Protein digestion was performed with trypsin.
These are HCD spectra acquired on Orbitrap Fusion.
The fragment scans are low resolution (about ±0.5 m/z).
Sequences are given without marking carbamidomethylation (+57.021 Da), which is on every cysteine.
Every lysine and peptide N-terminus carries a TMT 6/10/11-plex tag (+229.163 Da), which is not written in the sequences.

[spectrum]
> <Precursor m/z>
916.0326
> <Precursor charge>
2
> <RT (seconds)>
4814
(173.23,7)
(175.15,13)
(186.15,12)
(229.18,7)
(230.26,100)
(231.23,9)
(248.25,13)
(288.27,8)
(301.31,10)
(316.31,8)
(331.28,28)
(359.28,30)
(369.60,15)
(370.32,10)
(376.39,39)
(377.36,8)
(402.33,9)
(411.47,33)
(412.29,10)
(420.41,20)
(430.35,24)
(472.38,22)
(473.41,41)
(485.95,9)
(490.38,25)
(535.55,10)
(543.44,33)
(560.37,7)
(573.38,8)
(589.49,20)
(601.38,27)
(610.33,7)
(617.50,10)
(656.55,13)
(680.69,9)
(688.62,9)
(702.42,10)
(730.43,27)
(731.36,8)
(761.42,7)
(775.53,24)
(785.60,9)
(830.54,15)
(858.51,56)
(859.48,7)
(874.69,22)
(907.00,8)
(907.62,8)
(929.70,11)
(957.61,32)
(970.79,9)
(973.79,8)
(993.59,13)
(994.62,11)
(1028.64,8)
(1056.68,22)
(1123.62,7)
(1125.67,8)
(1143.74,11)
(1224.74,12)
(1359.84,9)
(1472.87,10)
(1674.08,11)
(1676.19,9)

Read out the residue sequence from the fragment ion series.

Precursor neutral mass is 1830.051 Da (m/z 916.0326, charge state 2+).

y ions: C-terminus first, starting mass water plus a proton (19.018):
y1 376.39: +357.37 = K(+229.16)
y2 490.38: +113.99 = N
y3 589.49: +99.11 = V
y4 688.62: +99.13 = V
y5 775.53: +86.91 = S
y6 874.69: +99.16 = V
y7 973.79: +99.10 = V
y? 1359.84: +386.05 = a gap of unknown composition
y? 1472.87: +113.03 = L/I
Delta mass, final y ion to intact peptide (MH+): 358.19 = E with the terminal +229.16

b series (read from the N-terminus; start 1.007, a proton):
b1 359.28: +358.27 = E with the terminal +229.16
b2 472.38: +113.10 = L/I
b3 601.38: +129.00 = E
b4 730.43: +129.05 = E
b5 858.51: +128.08 = Q
b6 957.61: +99.10 = V
b7 1056.68: +99.07 = V
b8 1143.74: +87.06 = S

Answer: the peptide is ELEEQVVSVVNK, with calculated mass 1830.050 Da. These steps cannot tell L from I.

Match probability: 0.99
Matched peaks: 331.28 [a1+], 359.28 [b1+], 376.39 [y1+], 377.36 [y1+ isotope], 472.38 [b2+], 473.41 [y2-NH3+], 490.38 [y2+], 573.38 [a3+], 589.49 [y3+], 601.38 [b3+], 680.69 [y10++], 688.62 [y4+], 702.42 [a4+], 730.43 [b4+], 731.36 [b4+ isotope], 775.53 [y5+], 830.54 [a5+], 858.51 [b5+], 859.48 [b5+ isotope], 874.69 [y6+], 907.00 [parent-H2O++], 957.61 [b6+], 973.79 [y7+], 1028.64 [a7+], 1056.68 [b7+], 1125.67 [b8-H2O+], 1143.74 [b8+], 1224.74 [b9-H2O+], 1359.84 [y10+], 1472.87 [y11+]